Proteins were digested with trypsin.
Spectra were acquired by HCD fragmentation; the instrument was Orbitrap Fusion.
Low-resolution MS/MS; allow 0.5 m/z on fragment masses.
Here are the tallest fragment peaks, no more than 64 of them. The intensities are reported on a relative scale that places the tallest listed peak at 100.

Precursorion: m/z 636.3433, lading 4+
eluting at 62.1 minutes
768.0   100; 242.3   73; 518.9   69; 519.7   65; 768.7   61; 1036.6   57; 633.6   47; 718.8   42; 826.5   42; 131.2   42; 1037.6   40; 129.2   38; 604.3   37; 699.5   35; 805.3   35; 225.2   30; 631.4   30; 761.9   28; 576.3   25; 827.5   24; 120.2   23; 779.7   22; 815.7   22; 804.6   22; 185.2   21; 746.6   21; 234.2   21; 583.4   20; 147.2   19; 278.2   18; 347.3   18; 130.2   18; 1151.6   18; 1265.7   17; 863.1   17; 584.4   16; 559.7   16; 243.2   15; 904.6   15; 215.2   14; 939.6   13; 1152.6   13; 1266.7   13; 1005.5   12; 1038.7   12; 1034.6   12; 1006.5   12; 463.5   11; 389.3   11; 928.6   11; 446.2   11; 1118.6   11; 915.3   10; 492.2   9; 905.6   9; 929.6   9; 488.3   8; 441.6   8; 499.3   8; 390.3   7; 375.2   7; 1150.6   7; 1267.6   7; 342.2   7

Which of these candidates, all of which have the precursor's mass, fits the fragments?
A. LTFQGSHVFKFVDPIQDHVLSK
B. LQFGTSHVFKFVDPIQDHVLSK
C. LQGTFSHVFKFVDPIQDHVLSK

Answer: B
Matches among the b and y ions: 13 for A, 17 for B and 15 for C.

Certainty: high
Assignments:
mz,ion
147.2,y1
234.2,y2
347.3,y3
583.4,y5
826.5,y7
939.6,y8
1036.6,y9
518.9,y9++
1151.6,y10
576.3,y10++
699.5,y12++
718.8,y19+++
768.0,y20+++
242.3,b2
389.3,b3
129.2,y1-H2O
225.2,b2-NH3
446.2,b4 or y4
120.2,imm F
827.5,y7 isotope
1037.6,y9 isotope
1152.6,y10 isotope